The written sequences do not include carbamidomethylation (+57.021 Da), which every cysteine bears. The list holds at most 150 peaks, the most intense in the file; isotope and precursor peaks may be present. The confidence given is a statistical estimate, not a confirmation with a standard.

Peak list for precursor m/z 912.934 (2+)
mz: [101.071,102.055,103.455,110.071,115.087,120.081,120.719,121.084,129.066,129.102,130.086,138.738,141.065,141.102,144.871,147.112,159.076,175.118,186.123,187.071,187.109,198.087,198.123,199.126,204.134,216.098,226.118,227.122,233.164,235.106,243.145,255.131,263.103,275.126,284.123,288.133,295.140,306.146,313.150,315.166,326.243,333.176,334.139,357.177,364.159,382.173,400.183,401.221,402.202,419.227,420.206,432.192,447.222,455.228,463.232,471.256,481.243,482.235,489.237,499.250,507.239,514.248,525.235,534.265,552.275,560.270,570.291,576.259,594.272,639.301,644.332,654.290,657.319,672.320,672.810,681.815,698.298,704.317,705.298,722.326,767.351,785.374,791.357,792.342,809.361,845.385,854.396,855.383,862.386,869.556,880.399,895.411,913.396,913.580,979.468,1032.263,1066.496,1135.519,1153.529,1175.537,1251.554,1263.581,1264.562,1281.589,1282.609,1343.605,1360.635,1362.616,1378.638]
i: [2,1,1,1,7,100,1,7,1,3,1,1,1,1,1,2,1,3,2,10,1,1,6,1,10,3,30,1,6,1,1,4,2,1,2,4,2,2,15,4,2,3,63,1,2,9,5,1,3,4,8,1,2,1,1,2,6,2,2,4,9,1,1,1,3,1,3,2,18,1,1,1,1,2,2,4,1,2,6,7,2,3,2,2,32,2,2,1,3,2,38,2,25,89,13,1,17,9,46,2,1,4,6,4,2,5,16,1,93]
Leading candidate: ADFLPQSSVASQSSSEGK, confident, 99%
Mods: none; Bond coverage: 16 of 17; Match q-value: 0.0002; Precursor neutral mass: 1823.853 Da; Order taken from the database: A1-D2
Marked peaks:
- imm. Q, 101.07
- imm. E, 102.06
- imm. F, 120.08
- imm. F isotope, 121.08
- y(1)-H2O, 129.10
- y(1)-NH3, 130.09
- y(1), 147.11
- a(2), 159.08
- y(2)-H2O, 186.12
- b(2), 187.07
- y(2)-NH3, 187.11
- internal QS-H2O, 198.09
- internal PQ-CO, 198.12
- internal PQ-CO isotope, 199.13
- y(2), 204.13
- internal QS, 216.10
- internal PQ, 226.12
- internal PQ isotope, 227.12
- internal DF-CO, 235.11
- internal DF, 263.10
- internal PQS-H2O, 295.14
- a(3), 306.15
- internal PQS, 313.15
- y(3)-H2O, 315.17
- y(3), 333.18
- b(3), 334.14
- internal PQSS, 400.18
- y(4)-H2O, 402.20
- a(4), 419.23
- y(4), 420.21
- y(9)-NH3++, 432.19
- b(4), 447.22
- internal PQSSV, 499.25
- y(5), 507.24
- y(11)-NH3++, 525.24
- internal PQSSVA, 570.29
- y(6)-H2O, 576.26
- y(6), 594.27
- y(7)-H2O, 704.32
- y(7)-NH3, 705.30
- y(7), 722.33
- y(8)-H2O, 791.36
- y(8)-NH3, 792.34
- y(8), 809.36
- y(9)-H2O, 862.39
- y(9), 880.40
- y(10), 979.47
- y(11), 1066.50
- y(12)-H2O, 1135.52
- y(12), 1153.53
- y(13)-H2O, 1263.58
- y(13)-NH3, 1264.56
- y(13), 1281.59
- y(14)-H2O, 1360.64
- y(14), 1378.64

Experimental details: Conditions of this sample: material: cells. The digesting enzyme was trypsin. The measurements were made on Orbitrap Fusion Lumos.